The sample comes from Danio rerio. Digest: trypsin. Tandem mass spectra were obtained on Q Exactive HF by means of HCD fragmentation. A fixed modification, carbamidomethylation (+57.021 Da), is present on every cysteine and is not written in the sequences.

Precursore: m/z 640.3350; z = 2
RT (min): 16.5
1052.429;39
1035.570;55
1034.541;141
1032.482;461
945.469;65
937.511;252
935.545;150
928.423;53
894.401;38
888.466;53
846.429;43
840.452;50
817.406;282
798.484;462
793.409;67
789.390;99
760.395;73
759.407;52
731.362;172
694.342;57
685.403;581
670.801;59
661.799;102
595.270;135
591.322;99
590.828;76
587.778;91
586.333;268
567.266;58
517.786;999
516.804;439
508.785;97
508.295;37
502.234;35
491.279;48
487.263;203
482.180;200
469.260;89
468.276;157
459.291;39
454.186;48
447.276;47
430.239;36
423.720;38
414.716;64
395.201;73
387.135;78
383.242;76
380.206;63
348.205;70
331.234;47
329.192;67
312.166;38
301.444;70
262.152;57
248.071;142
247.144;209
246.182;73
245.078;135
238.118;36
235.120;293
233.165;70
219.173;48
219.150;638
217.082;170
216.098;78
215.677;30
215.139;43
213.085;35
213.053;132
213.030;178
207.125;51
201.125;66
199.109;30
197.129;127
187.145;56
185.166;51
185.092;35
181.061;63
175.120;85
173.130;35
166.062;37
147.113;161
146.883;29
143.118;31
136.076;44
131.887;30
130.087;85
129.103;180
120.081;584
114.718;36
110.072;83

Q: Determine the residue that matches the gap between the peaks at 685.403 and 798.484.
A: Observed difference: 113.081. Matching residue: leucine or isoleucine (L/I). Residue mass: 113.084.

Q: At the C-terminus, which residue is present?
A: That is arginine (R).

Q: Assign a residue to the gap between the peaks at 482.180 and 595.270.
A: gap=113.090; residue=leucine or isoleucine (L/I); residue mass=113.084

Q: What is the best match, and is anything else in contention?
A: SCPHIVVGTPGR (confidence 99%)

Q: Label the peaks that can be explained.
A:
* 110.072 = imm(H)
* 175.120 = y1
* 248.071 = b2
* 312.166 = y3-17
* 329.192 = y3
* 348.205 = PHI internal
* 430.239 = y4
* 447.276 = PHIV internal
* 454.186 = a4
* 468.276 = y9^2
* 469.260 = y5-18
* 482.180 = b4
* 487.263 = y5
* 508.295 = y10-17^2
* 516.804 = y10^2
* 586.333 = y6
* 595.270 = b5
* 685.403 = y7
* 694.342 = b6
* 793.409 = b7
* 798.484 = y8
* 935.545 = y9

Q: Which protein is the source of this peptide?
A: RNA helicase (ddx39ab, Q803W0), residues 163 to 174.